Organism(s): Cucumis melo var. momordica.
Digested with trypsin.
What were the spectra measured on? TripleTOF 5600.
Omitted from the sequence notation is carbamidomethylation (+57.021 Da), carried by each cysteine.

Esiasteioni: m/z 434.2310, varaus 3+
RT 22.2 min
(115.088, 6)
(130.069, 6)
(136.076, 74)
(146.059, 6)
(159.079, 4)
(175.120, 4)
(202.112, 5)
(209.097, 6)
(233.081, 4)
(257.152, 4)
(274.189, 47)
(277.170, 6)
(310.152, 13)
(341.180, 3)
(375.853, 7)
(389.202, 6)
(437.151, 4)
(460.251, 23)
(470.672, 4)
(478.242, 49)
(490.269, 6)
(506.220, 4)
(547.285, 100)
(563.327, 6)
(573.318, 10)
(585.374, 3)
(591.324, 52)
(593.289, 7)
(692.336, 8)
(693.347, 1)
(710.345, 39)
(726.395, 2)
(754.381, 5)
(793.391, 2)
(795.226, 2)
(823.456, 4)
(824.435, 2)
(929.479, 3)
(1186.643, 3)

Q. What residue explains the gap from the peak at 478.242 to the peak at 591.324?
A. Peak-to-peak difference 113.082; matches leucine or isoleucine (L/I), residue mass 113.084.

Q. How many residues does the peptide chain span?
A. It contains 12 residues.

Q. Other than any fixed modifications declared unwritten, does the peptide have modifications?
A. The answer is no.

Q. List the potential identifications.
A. HATPALYSADVR [0.90]

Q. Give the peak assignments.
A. 136.076 imm(Y); 159.079 internal-SA; 175.120 y1; 274.189 y2; 310.152 b3; 341.180 internal-ATPA; 460.251 y4; 478.242 b5; 547.285 y5; 573.318 b6-H2O; 591.324 b6; 692.336 y6-H2O; 710.345 y6; 726.395 a7; 754.381 b7

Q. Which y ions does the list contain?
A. y1, y2, y4, y5 and y6.

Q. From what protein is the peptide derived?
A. Heat shock 70 kDa protein 15-like (E5676_scaffold347G002400, A0A5D3BXZ3), residues 755 to 766.